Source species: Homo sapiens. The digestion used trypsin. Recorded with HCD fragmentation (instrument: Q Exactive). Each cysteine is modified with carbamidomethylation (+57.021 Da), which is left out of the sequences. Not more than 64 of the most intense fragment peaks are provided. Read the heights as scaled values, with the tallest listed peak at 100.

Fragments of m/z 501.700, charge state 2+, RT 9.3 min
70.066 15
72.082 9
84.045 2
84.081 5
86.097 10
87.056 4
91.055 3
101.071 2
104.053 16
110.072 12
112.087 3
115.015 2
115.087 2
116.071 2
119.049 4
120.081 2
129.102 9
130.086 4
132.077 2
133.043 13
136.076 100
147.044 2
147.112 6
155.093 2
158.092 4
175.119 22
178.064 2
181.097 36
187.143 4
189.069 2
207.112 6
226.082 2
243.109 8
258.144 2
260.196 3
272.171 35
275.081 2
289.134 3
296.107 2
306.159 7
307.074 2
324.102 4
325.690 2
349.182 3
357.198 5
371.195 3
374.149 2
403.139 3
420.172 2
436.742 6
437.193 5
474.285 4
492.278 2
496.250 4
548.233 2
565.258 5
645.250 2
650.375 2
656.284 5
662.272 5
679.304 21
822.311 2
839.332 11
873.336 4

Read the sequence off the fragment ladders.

Charge 2+ and m/z 501.700 put the neutral mass of the precursor at 1001.385 Da.

The y-ion series, read from the C-terminus, with a start of 19.018 (water plus a proton):
y1 175.119: +156.101 = R
y2 306.159: +131.040 = M
y4 565.258: +259.099 = maybe C(+57.02) + V, or M + Q; order not shown
y5 679.304: +114.046 = N
y6 839.332: +160.028 = C(+57.02)
Whole peptide (MH+) minus the last y ion: 163.06 = Y

Reading, N- to C-terminus: YCN[259.099 Da]MR (unresolved stretches are given as masses).

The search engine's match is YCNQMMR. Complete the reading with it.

259.099 = QM (calculated 259.099)
Calculated mass 1001.388 Da; observed 1001.385 Da.

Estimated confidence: 0.99
Peak assignments:
y1 175.119
y2 306.159
y4 565.258
y5 679.304
y6 839.332
y6^2 420.172
b2 324.102
y1-17 158.092
y2-17 289.134
y4-17 548.233
y5-17 662.272
y6-17 822.311
a2 296.107
NQ internal 243.109
CN internal 275.081
NQM internal 374.149
CNQ internal 403.139
Q-17 immonium 84.045
N immonium 87.056
Q immonium 101.071
M immonium 104.053
R-17 immonium 112.087
C(cam) immonium 133.043
Y immonium 136.076